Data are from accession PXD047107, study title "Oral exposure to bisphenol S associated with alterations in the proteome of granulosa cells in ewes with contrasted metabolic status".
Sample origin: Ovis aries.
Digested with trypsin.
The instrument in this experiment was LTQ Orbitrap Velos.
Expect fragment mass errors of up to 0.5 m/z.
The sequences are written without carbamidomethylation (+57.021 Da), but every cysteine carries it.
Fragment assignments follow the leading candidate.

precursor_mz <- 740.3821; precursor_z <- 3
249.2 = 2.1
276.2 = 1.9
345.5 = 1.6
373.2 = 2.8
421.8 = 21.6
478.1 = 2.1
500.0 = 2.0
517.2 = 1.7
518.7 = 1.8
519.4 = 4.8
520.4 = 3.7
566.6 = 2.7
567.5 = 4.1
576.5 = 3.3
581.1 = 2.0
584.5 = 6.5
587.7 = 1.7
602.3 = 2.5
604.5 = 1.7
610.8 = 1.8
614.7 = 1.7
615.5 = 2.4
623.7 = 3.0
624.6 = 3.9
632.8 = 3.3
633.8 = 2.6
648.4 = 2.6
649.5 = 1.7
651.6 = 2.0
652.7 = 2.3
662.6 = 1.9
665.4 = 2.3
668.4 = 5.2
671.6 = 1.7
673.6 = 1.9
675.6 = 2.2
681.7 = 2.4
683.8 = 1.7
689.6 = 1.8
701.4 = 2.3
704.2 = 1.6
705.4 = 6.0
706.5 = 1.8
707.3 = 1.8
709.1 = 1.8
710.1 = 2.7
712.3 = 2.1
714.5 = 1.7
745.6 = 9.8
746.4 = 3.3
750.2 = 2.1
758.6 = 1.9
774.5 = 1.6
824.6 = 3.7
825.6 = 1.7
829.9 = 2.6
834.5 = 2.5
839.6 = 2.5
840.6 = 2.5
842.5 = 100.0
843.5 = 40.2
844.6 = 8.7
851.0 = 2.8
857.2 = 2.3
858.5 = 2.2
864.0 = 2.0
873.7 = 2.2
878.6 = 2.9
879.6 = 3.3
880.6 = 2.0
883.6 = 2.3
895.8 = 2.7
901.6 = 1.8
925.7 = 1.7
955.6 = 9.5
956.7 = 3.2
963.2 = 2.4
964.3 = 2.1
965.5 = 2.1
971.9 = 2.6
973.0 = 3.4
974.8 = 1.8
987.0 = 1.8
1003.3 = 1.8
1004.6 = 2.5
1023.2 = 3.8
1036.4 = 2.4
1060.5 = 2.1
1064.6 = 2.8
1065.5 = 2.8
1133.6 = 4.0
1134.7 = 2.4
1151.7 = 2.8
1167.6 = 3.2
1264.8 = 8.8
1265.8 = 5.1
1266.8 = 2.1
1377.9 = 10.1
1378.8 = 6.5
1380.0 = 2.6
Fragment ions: y4+ 519.4 | y5+ +E 648.4 | y6+ +P 745.6 | y7+ +P 842.5 | y7++ 421.8 | y8+ +L 955.6 | b7+ 878.6 | b8+ +W 1064.6 | b9+ +S 1151.7 | b9++ 576.5 | b10+ +L 1264.8 | b11+ +L 1377.9 | b17++ 1023.2 | y7-H2O+ 824.6 | b9-H2O+ 1133.6 | y6+ 13C 746.4 | y7-H2O+ 13C 825.6 | y7+ 13C 843.5 | y8+ 13C 956.7 | b9-H2O+ 13C 1134.7 | b10+ 13C 1265.8 | b11+ 13C 1378.8
Assignment: YLDKTEQWSLLPPETKDR
Reliability: 99%
Modified residues: none | Monoisotopic mass: 2218.1270 Da | Mass error: -1.1 ppm | Share of listed intensity explained: 57% | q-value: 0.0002